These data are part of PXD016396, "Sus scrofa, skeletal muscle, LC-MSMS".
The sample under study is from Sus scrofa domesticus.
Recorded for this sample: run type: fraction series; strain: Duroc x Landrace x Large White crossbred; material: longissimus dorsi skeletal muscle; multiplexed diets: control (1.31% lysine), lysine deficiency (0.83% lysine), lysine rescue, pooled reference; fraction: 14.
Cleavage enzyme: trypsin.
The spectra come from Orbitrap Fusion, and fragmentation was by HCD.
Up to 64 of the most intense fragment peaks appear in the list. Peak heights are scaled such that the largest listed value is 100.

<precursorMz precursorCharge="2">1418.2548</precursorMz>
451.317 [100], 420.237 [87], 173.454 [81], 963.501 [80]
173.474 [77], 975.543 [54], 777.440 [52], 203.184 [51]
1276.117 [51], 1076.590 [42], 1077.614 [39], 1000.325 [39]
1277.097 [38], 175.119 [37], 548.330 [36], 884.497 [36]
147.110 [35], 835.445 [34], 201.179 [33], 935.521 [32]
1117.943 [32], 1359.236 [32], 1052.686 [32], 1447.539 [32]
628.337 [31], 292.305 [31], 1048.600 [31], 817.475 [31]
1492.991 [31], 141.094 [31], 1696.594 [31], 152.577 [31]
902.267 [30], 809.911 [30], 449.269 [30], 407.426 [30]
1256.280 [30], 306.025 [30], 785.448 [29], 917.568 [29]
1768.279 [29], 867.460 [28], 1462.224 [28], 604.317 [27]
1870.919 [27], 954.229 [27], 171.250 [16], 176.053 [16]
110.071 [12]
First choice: [+304.2054]-SGVTGEQIWLQINEPTPNDK[+304.2054] isolated at M+1
Match probability: 85%
PTMs: an iTRAQ 8-plex tag on the N-terminus and an iTRAQ 8-plex tag on K20 | Calculated monoisotopic mass: 2833.5071 Da | Backbone bonds with an ion: 8 of 19 | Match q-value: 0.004 | Order taken from the database: S1-G2, T4-E6, W9-E14, P15-T16, P17-D19
Peaks accounted for:
449.27: b2
451.32: y1
548.33: b3
777.44: y4
835.45: b6
963.50: b7
975.54: y6
1076.59: b8